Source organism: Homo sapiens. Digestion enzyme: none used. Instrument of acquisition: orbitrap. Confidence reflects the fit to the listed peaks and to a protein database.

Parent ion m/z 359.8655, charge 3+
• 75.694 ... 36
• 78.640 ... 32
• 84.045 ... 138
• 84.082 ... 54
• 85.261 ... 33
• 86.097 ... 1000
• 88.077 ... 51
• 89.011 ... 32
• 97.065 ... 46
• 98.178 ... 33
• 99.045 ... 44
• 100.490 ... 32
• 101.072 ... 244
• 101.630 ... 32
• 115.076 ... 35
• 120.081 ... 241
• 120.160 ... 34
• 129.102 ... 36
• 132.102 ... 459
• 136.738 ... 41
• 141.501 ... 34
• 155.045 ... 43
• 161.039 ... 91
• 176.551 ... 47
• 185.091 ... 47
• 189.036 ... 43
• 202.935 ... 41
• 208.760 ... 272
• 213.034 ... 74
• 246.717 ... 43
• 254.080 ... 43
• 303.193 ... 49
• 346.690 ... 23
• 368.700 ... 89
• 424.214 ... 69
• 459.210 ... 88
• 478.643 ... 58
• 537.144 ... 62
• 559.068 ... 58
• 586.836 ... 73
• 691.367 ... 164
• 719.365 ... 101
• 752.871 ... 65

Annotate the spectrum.
immonium Q-NH3 84.045
immonium L/I 86.097
immonium Q 101.072
immonium F 120.081
y1 132.102
b2 185.091
b7 2+ 424.214
b4 459.210
a6 691.367
b6 719.365

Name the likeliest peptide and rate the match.
SPHHFLQVL
Certainty: 98%